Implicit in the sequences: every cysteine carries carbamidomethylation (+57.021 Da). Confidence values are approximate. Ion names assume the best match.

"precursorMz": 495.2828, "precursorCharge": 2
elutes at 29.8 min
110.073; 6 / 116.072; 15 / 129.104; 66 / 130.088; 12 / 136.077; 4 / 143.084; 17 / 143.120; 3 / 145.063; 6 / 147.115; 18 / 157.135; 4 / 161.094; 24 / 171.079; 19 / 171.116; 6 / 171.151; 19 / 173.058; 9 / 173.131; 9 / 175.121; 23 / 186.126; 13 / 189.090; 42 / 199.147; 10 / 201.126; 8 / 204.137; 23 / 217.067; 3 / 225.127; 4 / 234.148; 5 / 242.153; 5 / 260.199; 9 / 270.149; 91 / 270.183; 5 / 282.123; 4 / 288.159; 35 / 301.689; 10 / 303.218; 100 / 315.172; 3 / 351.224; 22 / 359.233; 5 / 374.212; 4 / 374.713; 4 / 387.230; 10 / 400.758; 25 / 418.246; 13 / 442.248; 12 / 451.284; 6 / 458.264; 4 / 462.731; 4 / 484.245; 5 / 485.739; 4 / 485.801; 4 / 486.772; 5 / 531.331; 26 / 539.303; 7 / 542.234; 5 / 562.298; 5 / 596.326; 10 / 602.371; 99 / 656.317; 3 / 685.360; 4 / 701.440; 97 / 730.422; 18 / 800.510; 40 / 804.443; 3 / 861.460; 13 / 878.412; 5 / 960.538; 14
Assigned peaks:
m/z 130.088: y1-NH3
m/z 147.115: y1
m/z 260.199: y2
m/z 486.772: precursor-NH3²⁺
m/z 730.422: y7
m/z 861.460: y8
First choice: KMGVNAELK
ID confidence: 90%
Modified residues: none; Theoretical neutral mass: 988.5376 Da; Protein: lipoate--protein ligase (lplJ, A0A1D2LUD1); Position in protein: 112-120; Taxon: Brochothrix thermosphacta; Order taken from the database: G3-E7

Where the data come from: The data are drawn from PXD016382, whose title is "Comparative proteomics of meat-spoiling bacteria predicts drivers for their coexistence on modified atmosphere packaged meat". The sample: material: bacterial cells; medium: meat simulation medium; time: exponential growth phase. The proteins underwent trypsin digestion. The peptide ions were fragmented by HCD; the mass spectrometer was Q Exactive HF-X.